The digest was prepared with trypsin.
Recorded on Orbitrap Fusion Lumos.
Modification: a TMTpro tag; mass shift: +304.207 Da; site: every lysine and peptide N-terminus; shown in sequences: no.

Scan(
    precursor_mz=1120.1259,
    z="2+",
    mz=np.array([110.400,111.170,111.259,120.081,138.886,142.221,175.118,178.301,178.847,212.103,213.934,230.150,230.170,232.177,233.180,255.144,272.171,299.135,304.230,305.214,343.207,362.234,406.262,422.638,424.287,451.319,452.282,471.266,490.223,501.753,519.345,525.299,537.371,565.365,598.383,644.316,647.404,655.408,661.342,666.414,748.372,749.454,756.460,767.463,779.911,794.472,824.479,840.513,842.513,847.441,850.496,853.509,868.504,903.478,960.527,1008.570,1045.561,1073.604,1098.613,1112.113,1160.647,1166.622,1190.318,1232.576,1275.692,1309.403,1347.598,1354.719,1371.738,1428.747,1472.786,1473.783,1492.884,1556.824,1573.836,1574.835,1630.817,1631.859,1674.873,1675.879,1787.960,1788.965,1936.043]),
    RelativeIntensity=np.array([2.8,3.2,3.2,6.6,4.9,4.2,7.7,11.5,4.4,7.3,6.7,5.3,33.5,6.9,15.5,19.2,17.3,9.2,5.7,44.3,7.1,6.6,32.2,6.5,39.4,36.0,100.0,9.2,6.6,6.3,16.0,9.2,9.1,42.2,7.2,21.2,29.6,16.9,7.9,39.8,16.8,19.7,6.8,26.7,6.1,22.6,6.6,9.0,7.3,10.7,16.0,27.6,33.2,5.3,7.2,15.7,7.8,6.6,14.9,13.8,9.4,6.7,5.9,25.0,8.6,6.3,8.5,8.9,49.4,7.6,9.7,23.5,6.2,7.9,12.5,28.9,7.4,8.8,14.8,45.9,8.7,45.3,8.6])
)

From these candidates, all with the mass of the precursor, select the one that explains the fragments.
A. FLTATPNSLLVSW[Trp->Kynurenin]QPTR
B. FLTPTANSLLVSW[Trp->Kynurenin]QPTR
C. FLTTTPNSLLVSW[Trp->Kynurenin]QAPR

FLTTTPNSLLVSW[Trp->Kynurenin]QAPR, option C. For the b and y ions, the match counts are 7 for A, 7 for B and 21 for C.

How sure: 90%
Ion assignments: 120.081 [F immonium] | 175.118 [y1] | 212.103 [PN internal] | 255.144 [y2-NH3] | 272.171 [y2] | 299.135 [PNS internal] | 305.214 [intact tag] | 343.207 [y3] | 424.287 [a1] | 452.282 [b1] | 471.266 [y4] | 525.299 [PNSLL internal] | 537.371 [a2] | 565.365 [b2] | 644.316 [y5-NH3] | 661.342 [y5] | 666.414 [b3] | 748.372 [y6] | 749.454 [b4-H2O] | 767.463 [b4] | 840.513 [a5] | 847.441 [y7] | 850.496 [b5-H2O] | 868.504 [b5] | 960.527 [y8] | 1073.604 [y9] | 1160.647 [y10] | 1166.622 [b8] | 1354.719 [y12-NH3] | 1371.738 [y12] | 1472.786 [y13] | 1556.824 [y14-NH3] | 1573.836 [y14] | 1674.873 [y15] | 1787.960 [y16]